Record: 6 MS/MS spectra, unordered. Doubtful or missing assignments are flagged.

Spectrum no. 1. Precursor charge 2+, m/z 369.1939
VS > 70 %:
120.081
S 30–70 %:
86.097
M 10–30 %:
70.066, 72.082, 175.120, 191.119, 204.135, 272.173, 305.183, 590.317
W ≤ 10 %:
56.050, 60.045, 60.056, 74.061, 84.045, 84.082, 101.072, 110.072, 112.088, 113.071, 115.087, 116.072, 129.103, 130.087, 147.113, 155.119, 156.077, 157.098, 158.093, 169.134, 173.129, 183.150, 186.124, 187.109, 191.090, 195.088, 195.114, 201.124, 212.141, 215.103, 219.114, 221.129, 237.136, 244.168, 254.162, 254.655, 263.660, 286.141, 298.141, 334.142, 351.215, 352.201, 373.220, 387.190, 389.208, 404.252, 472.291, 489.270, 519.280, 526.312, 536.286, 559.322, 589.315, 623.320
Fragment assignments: 147.113 (y1 +K), 204.135 (y2 +G), 305.183 (y3 +T), 404.252 (y4 +V), 519.280 (y5 +D), 590.317 (y6 +A), 219.114 (b2 +FA), 334.142 (b3 +D), 129.103 (y1-H2O), 130.087 (y1-NH3), 186.124 (y2-H2O), 187.109 (y2-NH3), 191.119 (a2), 173.129 (VT-CO internal), 201.124 (VT internal), 215.103 (DV internal), 286.141 (ADV internal), 387.190 (ADVT internal), 72.082 (imm(V)), 74.061 (imm(T)), 84.082 (imm(K-NH3)), 120.081 (imm(F))
Best hit: FADVTGK
Confidence in the match: fairly confident
Other possibilities: none in contention
Formula: C33H52N8O11

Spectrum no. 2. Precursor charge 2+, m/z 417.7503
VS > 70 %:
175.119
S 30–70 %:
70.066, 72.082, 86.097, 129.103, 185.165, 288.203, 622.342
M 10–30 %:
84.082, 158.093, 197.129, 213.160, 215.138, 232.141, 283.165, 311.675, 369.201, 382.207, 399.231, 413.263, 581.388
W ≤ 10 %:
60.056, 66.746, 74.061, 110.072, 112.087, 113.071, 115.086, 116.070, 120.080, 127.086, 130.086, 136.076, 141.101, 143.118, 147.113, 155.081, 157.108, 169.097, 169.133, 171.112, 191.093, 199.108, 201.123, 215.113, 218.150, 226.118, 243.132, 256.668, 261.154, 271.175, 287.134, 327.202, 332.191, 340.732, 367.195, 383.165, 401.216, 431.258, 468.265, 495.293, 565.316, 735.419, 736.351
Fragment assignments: 175.119 (y1 +R), 369.201 (y3 +GH), 468.265 (y4 +V), 565.316 (y5 +P), 283.165 (y5 2+), 622.342 (y6 +G), 311.675 (y6 2+), 735.419 (y7 +L), 213.160 (b2 +VL), 157.108 (y1-H2O), 158.093 (y1-NH3), 185.165 (a2), 127.086 (GP-CO internal), 143.118 (LG-CO internal), 155.081 (GP internal), 169.133 (PV-CO internal), 171.112 (LG internal), 197.129 (PV internal), 70.066 (imm(P)), 72.082 (imm(V)), 86.097 (imm(L/I)), 110.072 (imm(H)), 112.087 (imm(R-NH3))
Best hit: VLGPVGHR
Confidence in the match: fairly confident
Other possibilities: none in contention
Formula: C37H63N13O9

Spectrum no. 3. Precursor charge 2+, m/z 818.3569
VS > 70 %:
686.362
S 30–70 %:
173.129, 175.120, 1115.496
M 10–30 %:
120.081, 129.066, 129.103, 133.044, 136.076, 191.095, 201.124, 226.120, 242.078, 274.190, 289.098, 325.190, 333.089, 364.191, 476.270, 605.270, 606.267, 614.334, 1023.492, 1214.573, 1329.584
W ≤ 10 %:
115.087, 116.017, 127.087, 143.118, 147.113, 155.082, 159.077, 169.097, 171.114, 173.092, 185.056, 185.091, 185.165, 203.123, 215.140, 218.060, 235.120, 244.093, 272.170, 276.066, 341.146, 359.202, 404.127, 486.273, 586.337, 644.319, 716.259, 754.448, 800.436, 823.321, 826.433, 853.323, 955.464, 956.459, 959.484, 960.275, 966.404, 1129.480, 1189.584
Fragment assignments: no ion series assigned
Best hit: unknown

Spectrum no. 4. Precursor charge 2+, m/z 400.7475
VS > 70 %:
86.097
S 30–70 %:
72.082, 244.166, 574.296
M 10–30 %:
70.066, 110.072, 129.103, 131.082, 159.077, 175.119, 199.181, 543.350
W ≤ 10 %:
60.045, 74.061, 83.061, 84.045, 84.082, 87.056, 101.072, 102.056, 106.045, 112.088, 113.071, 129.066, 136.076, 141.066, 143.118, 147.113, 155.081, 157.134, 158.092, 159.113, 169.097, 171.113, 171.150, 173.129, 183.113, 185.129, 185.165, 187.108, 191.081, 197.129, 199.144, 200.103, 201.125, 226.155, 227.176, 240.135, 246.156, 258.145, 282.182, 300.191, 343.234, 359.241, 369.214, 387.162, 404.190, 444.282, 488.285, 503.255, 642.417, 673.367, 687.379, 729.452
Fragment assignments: 147.113 (y1 +K), 244.166 (y2 +P), 343.234 (y3 +V), 444.282 (y4 +T), 543.350 (y5 +V), 642.417 (y6 +V), 729.452 (y7 +S), 159.077 (b2 +AS), 258.145 (b3 +V), 129.103 (y1-H2O), 226.155 (y2-H2O), 141.066 (b2-H2O), 240.135 (b3-H2O), 131.082 (a2), 282.182 (VVT-H2O internal), 300.191 (VVT internal), 60.045 (imm(S)), 70.066 (imm(P)), 72.082 (imm(V)), 74.061 (imm(T)), 84.082 (imm(K-NH3))
Best hit: ASVVTVPK
Confidence in the match: confident
Other possibilities: none in contention
Formula: C36H65N9O11

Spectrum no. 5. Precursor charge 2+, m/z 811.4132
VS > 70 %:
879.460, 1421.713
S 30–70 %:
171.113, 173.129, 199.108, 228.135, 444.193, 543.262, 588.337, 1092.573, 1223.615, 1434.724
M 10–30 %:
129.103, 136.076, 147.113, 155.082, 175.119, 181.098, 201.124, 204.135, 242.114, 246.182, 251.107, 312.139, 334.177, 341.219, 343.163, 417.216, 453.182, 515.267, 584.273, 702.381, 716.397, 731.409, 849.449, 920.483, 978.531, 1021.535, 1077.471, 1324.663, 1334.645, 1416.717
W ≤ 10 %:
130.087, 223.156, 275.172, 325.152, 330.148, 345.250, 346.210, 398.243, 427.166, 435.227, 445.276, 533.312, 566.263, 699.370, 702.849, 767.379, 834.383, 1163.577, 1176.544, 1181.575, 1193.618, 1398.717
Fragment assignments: no ion series assigned
Best hit: no peptide assigned

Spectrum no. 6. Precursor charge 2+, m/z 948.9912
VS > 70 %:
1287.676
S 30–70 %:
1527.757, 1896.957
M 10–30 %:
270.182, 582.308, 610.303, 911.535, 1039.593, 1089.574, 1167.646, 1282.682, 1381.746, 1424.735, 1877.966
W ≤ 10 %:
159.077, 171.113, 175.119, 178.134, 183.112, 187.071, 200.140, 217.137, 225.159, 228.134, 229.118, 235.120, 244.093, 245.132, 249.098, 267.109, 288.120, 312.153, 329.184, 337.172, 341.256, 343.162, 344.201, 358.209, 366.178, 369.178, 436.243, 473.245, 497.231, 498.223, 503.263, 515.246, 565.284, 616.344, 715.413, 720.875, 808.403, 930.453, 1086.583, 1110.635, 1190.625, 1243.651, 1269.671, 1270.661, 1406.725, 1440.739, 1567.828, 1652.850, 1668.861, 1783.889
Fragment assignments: 175.119 (y1 +R), 1089.574 (y11), 1190.625 (y12 +T), 1287.676 (y13 +P), 1424.735 (y14 +H), 1652.850 (y16 +VE), 1783.889 (y17 +M), 245.132 (b2 +LM), 344.201 (b3 +V), 473.245 (b4 +E), 610.303 (b5 +H), 808.403 (b7 +PT), 1269.671 (y13-H2O), 1406.725 (y14-H2O), 217.137 (a2), 582.308 (a5), 366.178 (VEH internal)
Best hit: LMVEHPTPAMASITGSVR
Confidence in the match: fairly confident
Other possibilities: none in contention
Formula: C81H137N23O25S2
Looks chimeric with: QVTGEVDGAGAPVVLAQER (2+), giving 228.134 (b2), 329.184 (b3), 515.246 (b5), 616.344 (y5), 715.413 (y6), 911.535 (y8), 1039.593 (y10), 1110.635 (y11), 1167.646 (y12), 1282.682 (y13), 1381.746 (y14), 1668.861 (y17)

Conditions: organism=Streptomyces rimosus subsp. rimosus. Digested with trypsin. Spectra from Q Exactive HF. Processing: isotope clusters collapsed and converted to charge 1; other peaks left as measured.